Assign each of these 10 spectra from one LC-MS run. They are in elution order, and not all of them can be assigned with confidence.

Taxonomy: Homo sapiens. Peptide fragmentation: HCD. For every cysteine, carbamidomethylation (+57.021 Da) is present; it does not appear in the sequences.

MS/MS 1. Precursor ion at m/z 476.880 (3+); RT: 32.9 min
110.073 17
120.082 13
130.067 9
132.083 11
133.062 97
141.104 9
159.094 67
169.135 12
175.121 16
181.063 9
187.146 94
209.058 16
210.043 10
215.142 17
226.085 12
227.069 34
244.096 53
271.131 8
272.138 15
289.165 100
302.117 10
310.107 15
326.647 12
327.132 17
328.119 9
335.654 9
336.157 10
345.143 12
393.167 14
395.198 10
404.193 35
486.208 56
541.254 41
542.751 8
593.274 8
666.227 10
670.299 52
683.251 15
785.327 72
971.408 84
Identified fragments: y1 = 175.121, y2 = 289.165, y3 = 404.193, y4 = 541.254, y4++ = 271.131, y5 = 670.299, y5++ = 335.654, y6 = 785.327, y6++ = 393.167, y7 = 971.408, y7++ = 486.208, y8++ = 542.751, y9++ = 593.274, b2 = 244.096, b3 = 345.143, y2-NH3 = 272.138, y5-H2O++ = 326.647, b2-H2O = 226.085, b2-NH3 = 227.069, b3-H2O = 327.132, b3-NH3 = 328.119, internal-TI-CO = 187.146, internal-TI = 215.142, internal-WD = 302.117, imm. H = 110.073, imm. W = 159.094
Possible identities:
* N[Deamidated]QTIWDEHDNR (0.80)
* NQ[Deamidated]TIWDEHDNR (0.20)
Species: Homo sapiens; Neutral mass: 1427.618 Da

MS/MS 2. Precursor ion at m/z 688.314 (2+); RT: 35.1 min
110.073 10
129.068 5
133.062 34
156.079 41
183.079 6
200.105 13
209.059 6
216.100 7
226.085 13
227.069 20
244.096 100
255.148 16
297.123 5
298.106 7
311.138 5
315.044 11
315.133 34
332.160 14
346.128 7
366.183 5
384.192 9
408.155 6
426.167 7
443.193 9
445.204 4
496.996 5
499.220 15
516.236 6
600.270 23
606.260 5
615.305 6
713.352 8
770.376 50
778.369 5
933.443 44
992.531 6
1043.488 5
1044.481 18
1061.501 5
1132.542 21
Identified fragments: y1 = 156.079, y2 = 255.148, y3 = 384.192, y4 = 499.220, y5 = 600.270, y6 = 713.352, y7 = 770.376, y8 = 933.443, y9 = 1061.501, y10 = 1132.542, b2 = 244.096, b3 = 315.133, b4 = 443.193, b5 = 606.260, y3-H2O = 366.183, y9-H2O = 1043.488, y9-NH3 = 1044.481, b2-H2O = 226.085, b2-NH3 = 227.069, b3-H2O = 297.123, b3-NH3 = 298.106, b4-NH3 = 426.167, a2 = 216.100, internal-QA = 200.105, internal-TDE = 346.128, imm. H = 110.073
Possible identities:
* DQAQYGLTDEVH (0.99)
Calculated monoisotopic mass: 1374.6052 Da; Species: Homo sapiens; Neutral mass: 1374.613 Da; Order taken from the database: D1-Q2

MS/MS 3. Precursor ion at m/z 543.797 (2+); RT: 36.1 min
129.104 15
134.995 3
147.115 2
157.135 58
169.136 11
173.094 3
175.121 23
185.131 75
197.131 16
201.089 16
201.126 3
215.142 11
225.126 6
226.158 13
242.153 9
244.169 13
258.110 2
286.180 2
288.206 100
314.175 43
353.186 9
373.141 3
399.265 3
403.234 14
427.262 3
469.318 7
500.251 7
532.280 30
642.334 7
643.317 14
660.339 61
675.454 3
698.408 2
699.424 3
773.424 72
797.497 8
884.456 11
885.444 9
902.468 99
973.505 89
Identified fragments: y1 = 175.121, y2 = 288.206, y3 = 403.234, y4 = 532.280, y5 = 660.339, y6 = 773.424, y7 = 902.468, y8 = 973.505, b2 = 185.131, b3 = 314.175, b4 = 427.262, y5-H2O = 642.334, y5-NH3 = 643.317, y7-H2O = 884.456, y7-NH3 = 885.444, a2 = 157.135, a3 = 286.180, a4 = 399.265, internal-AE-CO = 173.094, internal-AE = 201.089, internal-LQ = 242.153, internal-QE = 258.110, internal-QED = 373.141
Possible identities:
* IAELQEDIR (0.99)
Calculated monoisotopic mass: 1085.5717 Da; Species: Homo sapiens; Neutral mass: 1085.579 Da; Order taken from the database: none

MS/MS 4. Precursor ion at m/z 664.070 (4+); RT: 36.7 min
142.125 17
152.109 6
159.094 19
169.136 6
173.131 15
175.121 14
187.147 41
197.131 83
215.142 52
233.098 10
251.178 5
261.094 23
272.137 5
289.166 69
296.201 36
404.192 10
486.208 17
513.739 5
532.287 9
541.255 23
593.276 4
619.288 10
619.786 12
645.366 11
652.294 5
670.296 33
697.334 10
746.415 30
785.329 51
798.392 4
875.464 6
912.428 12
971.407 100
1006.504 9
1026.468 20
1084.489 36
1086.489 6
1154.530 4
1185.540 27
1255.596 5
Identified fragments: y1 = 175.121, y2 = 289.166, y3 = 404.192, y4 = 541.255, y5 = 670.296, y6 = 785.329, y7 = 971.407, y7++ = 486.208, y8 = 1084.489, y9 = 1185.540, y9++ = 593.276, y2-NH3 = 272.137, y5-H2O = 652.294, internal-TI-CO = 187.147, internal-TI-H2O = 197.131, internal-TI = 215.142, imm. W = 159.094
Possible identities:
* [Carbamyl]-EARVLRNETNNQTIWDEHDNR (0.90)
Calculated monoisotopic mass: 2652.2389 Da; Species: Homo sapiens; Neutral mass: 2652.251 Da; Order taken from the database: E1-Q12

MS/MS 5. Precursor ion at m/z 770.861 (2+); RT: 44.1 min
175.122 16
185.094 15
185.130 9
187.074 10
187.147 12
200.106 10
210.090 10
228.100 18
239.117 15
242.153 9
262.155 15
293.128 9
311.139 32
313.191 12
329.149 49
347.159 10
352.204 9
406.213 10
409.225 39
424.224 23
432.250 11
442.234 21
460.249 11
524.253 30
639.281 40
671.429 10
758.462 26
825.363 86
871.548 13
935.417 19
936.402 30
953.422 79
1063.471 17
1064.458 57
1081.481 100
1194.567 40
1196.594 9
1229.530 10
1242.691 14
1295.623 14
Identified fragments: y1 = 175.122, y2 = 262.155, y3 = 409.225, y4 = 524.253, y5 = 639.281, y6 = 825.363, y7 = 953.422, y8 = 1081.481, y9 = 1194.567, y10 = 1295.623, b4 = 347.159, b5 = 460.249, y7-H2O = 935.417, y7-NH3 = 936.402, y8-H2O = 1063.471, y8-NH3 = 1064.458, b3-H2O = 228.100, b4-H2O = 329.149, b5-H2O = 442.234, a5 = 432.250, internal-LQ = 242.153
Possible identities:
* GSTTLQQWDDFSR (0.99)
Calculated monoisotopic mass: 1539.6954 Da; Species: Homo sapiens; Neutral mass: 1539.707 Da; Order taken from the database: G1-T3

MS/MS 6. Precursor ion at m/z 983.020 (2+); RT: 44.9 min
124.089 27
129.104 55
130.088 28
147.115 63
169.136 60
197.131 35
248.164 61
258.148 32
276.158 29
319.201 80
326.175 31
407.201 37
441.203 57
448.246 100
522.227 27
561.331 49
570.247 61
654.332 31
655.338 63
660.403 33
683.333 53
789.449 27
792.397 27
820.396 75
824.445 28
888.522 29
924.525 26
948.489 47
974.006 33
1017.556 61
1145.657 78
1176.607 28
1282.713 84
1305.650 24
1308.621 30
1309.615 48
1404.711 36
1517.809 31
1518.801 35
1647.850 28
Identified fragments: y1 = 147.115, y2 = 248.164, y3 = 319.201, y4 = 448.246, y5 = 561.331, y6 = 660.403, y7 = 789.449, y8 = 888.522, y9 = 1017.556, y10 = 1145.657, y11 = 1282.713, b2 = 197.131, b3 = 326.175, b4 = 441.203, b5 = 570.247, b6 = 683.333, b7 = 820.396, b8 = 948.489, b10 = 1176.607, b11 = 1305.650, b12 = 1404.711, b13 = 1517.809, y1-H2O = 129.104, y1-NH3 = 130.088, a2 = 169.136, a6 = 655.338, a7 = 792.397, internal-KE = 258.148, b13 iso1 = 1518.801
Possible identities:
* PVEDELHKEVEVIEATK (0.99)
Calculated monoisotopic mass: 1964.0102 Da; Species: Homo sapiens; Neutral mass: 1964.025 Da; Order taken from the database: P1-V2

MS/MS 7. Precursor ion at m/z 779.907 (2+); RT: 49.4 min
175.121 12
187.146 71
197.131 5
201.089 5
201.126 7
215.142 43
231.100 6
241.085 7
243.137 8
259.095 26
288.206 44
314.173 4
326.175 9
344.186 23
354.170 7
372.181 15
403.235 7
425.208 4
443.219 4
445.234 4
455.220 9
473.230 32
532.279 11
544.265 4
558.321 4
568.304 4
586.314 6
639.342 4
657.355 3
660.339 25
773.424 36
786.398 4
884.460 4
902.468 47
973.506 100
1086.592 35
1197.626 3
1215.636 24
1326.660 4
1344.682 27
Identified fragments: y1 = 175.121, y2 = 288.206, y3 = 403.235, y4 = 532.279, y5 = 660.339, y6 = 773.424, y7 = 902.468, y8 = 973.506, y9 = 1086.592, y10 = 1215.636, y11 = 1344.682, b2 = 215.142, b3 = 344.186, b4 = 473.230, b5 = 586.314, b6 = 657.355, b7 = 786.398, y7-H2O = 884.460, y10-H2O = 1197.626, y11-H2O = 1326.660, b2-H2O = 197.131, b3-H2O = 326.175, b4-H2O = 455.220, b5-H2O = 568.304, b6-H2O = 639.342, a2 = 187.146, a4 = 445.234, a5 = 558.321, internal-AE = 201.089, internal-EE-CO = 231.100, internal-EE-H2O = 241.085, internal-LE = 243.137, internal-EE = 259.095, internal-EIA = 314.173, internal-LEE-H2O = 354.170, internal-LEE = 372.181, internal-EEIA = 443.219
Possible identities:
* TLEEIAELQEDIR (0.99)
Calculated monoisotopic mass: 1557.7886 Da; Species: Homo sapiens; Neutral mass: 1557.799 Da; Order taken from the database: T1-L2

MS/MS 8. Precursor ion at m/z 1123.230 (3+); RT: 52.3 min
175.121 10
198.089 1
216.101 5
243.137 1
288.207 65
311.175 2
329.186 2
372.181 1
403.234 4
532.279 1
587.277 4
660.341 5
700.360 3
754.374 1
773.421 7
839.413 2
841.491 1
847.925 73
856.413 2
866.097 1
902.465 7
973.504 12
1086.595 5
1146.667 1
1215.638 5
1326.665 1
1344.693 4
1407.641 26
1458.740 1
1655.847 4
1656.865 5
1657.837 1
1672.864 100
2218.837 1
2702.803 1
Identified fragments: y1 = 175.121, y2 = 288.207, y3 = 403.234, y4 = 532.279, y5 = 660.341, y6 = 773.421, y7 = 902.465, y8 = 973.504, y9 = 1086.595, y10 = 1215.638, y11 = 1344.693, y14 = 1672.864, y11-H2O = 1326.665, y14-NH3 = 1655.847, internal-NT-H2O = 198.089, internal-NT = 216.101, internal-EL = 243.137, internal-NTL-H2O = 311.175, internal-NTL = 329.186, internal-LEE = 372.181
Possible identities:
* M[Oxidation]EKVYSELKWQEKNTLEEIAELQEDIR (0.90)
Calculated monoisotopic mass: 3366.6653 Da; Species: Homo sapiens; Neutral mass: 3366.668 Da; Order taken from the database: M1-K13, N14-L16

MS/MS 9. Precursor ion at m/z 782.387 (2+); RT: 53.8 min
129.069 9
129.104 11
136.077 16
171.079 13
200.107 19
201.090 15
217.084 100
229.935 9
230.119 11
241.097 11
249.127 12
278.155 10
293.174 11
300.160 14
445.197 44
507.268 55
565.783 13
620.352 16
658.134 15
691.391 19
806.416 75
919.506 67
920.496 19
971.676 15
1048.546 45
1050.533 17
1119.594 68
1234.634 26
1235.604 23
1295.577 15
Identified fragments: y2 = 278.155, y4 = 507.268, y5 = 620.352, y6 = 691.391, y7 = 806.416, y8 = 919.506, y9 = 1048.546, y10 = 1119.594, b2 = 217.084, b4 = 445.197, y1-H2O = 129.104, internal-AE = 201.090, internal-LDA = 300.160
Possible identities:
* TDLDAEIDALTQMK (0.99)
Calculated monoisotopic mass: 1562.7498 Da; Species: Homo sapiens; Neutral mass: 1562.759 Da; Order taken from the database: T1-D2, L3-D4, T11-Q12, M13-K14

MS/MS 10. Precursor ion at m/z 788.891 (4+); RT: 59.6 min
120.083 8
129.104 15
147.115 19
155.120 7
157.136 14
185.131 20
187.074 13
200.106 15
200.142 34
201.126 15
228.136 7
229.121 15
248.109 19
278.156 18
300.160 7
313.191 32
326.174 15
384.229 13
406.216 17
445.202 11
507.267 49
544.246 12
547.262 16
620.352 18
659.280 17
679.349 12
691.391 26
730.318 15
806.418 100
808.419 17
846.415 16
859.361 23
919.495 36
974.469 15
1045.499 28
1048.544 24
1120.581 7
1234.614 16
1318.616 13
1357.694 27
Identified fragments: y1 = 147.115, y2 = 278.156, y3 = 406.216, y4 = 507.267, y5 = 620.352, y6 = 691.391, y7 = 806.418, y8 = 919.495, y9 = 1048.544, y11 = 1234.614, y1-H2O = 129.104, internal-AL-CO = 157.136, internal-AL = 185.131, internal-DA = 187.074, internal-LD-CO = 201.126, internal-LD = 229.121, internal-LDA = 300.160, internal-TDLD = 445.202
Possible identities:
* VNRWKEM[Oxidation]LDKCLTDLDAEIDALTQMK (0.90)
Calculated monoisotopic mass: 3151.5352 Da; Species: Homo sapiens; Neutral mass: 3151.535 Da; Order taken from the database: V1-L15, D16-A17